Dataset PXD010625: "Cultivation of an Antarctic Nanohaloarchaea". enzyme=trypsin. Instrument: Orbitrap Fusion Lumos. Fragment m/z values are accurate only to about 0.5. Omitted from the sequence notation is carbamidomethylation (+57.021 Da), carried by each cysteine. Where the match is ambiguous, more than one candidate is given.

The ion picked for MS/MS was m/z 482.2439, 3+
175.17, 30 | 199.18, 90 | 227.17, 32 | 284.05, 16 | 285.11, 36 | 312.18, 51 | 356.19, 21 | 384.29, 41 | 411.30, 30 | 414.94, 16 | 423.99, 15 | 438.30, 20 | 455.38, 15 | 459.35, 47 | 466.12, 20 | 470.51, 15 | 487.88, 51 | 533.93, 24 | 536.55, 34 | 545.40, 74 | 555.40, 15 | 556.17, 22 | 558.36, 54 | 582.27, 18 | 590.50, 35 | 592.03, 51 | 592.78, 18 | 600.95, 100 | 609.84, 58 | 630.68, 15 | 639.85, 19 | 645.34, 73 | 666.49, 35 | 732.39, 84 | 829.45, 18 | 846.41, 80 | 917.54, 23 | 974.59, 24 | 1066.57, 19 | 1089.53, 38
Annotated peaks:
175.17: y1
199.18: a2
227.17: b2
312.18: y2
356.19: b3
411.30: y3
414.94: y7-H2O^2+
423.99: y7^2+
459.35: y8^2+
487.88: y9^2+
545.40: y10^2+
558.36: y4
582.27: b6-NH3
609.84: y11^2+
645.34: y5
666.49: y12^2+
732.39: y6
829.45: y7-NH3
846.41: y7
917.54: y8
974.59: y9
1089.53: y10
Candidate: LLEN(+0.98)GANSSFVHR (almost certain, 98%)
Share of listed intensity explained: 65%
Backbone bonds with an ion: 12 of 12
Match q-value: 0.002
Precursor neutral mass: 1443.710 Da
Order not shown by the fragments: none